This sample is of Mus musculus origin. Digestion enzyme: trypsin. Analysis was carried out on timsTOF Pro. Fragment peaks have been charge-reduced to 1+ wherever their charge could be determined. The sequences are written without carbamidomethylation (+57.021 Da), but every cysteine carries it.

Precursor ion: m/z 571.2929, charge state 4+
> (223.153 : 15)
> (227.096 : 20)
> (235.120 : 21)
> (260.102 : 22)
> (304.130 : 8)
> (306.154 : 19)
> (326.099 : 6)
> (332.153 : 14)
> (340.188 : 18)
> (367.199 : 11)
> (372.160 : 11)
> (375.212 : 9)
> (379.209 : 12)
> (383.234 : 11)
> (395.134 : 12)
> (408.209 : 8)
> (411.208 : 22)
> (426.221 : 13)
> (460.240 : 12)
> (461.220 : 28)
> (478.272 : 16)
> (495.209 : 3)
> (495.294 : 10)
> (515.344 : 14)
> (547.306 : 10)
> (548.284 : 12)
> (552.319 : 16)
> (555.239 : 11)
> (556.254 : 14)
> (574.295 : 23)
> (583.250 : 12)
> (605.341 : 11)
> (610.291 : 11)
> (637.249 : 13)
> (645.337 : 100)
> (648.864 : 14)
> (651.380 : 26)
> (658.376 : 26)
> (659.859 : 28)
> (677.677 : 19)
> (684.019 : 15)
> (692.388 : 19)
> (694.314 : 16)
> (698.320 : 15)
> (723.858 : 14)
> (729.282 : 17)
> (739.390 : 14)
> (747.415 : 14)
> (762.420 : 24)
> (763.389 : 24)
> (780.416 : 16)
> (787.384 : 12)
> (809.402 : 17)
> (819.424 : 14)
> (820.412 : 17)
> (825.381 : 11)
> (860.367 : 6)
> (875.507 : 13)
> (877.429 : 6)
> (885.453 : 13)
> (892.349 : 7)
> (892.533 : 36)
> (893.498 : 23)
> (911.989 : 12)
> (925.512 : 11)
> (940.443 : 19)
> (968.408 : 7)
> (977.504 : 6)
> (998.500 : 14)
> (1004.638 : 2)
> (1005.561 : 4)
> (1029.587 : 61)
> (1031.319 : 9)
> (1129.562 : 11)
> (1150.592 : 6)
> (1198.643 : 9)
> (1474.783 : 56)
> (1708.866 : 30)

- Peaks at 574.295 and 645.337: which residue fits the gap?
  The residue matching the gap of 71.042 is alanine (A), residue mass 71.037.

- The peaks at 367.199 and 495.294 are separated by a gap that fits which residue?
  The spacing of 128.095 matches lysine (K), whose residue mass is 128.095.

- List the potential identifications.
  PHPELAYCVWHIQVGKGYK
Est. probability: 99%

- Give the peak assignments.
  367.199 [y3 +GYK]; 495.294 [y4 +K]; 552.319 [y5 +G]; 651.380 [y6 +V]; 892.533 [y8 +IQ]; 1029.587 [y9 +H]; 1474.783 [y12 +CVW]; 819.424 [y13^2+ +Y]; 1708.866 [y14 +A]; 235.120 [b2 +PH]; 461.220 [b4 +PE]; 574.295 [b5 +L]; 645.337 [b6 +A]; 478.272 [y4-NH3]; 762.420 [y7-NH3]; 875.507 [y8-NH3]; 1198.643 [y10-NH3]; 340.188 [int PEL]; 379.209 [int HIQ]; 583.250 [int CVWH]

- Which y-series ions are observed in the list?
  y3, y4, y5, y6, y8, y9, y12, y13 and y14.

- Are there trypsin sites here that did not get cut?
  1 skipped, after K16.

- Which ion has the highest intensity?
  Peak m/z 645.337 -> b6: the first 6 residues (PHPELA), charge 1+.